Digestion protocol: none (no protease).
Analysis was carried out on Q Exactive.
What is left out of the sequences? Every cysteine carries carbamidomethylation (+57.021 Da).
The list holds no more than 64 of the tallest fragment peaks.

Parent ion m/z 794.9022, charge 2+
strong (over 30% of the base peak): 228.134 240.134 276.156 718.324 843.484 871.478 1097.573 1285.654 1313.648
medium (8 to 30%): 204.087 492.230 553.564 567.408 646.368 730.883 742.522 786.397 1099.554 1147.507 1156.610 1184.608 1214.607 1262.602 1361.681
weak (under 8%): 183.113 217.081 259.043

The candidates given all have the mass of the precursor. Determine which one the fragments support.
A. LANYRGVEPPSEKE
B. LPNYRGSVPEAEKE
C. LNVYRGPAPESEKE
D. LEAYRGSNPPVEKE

C

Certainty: 0.99
Annotation: 217.08 -> internal ES | 228.13 -> b2 | 276.16 -> y2 | 492.23 -> y4 | 646.37 -> b5 | 718.32 -> y6 | 843.48 -> a8 | 871.48 -> b8 | 1097.57 -> b10 | 1156.61 -> a11 | 1184.61 -> b11 | 1262.60 -> y11 | 1285.65 -> a12 | 1313.65 -> b12 | 1361.68 -> y12